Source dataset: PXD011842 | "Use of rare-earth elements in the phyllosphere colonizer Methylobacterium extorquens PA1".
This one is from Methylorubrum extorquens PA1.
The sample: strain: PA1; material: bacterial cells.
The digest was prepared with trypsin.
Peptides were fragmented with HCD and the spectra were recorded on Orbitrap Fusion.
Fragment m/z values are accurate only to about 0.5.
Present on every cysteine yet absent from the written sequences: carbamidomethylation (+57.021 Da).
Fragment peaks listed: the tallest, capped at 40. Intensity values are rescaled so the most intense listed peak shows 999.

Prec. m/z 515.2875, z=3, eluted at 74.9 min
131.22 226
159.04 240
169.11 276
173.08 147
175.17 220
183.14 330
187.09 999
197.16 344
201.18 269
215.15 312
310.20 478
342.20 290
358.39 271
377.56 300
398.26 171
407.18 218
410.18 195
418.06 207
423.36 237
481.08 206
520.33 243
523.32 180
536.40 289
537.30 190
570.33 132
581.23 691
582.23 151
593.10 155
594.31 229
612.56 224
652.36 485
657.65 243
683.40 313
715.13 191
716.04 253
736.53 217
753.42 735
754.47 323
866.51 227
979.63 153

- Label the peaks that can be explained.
  131.22,a2
159.04,b2
175.17,y1
377.56,y6^2+
581.23,y4
582.23,y4 M+1
652.36,y5
753.42,y6
754.47,y6 M+1
866.51,y7
979.63,y8

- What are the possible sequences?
  GTPIPVIITAYQDR
Confidence in the match: 99%

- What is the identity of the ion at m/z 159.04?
  The identity of the m/z 159.04 peak is b2: the first 2 residues (GT), charge 1+.

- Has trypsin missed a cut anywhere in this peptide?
  Zero.

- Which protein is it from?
  Large ribosomal subunit protein uL11 (rplK, A9W8M0), residues 52 to 65.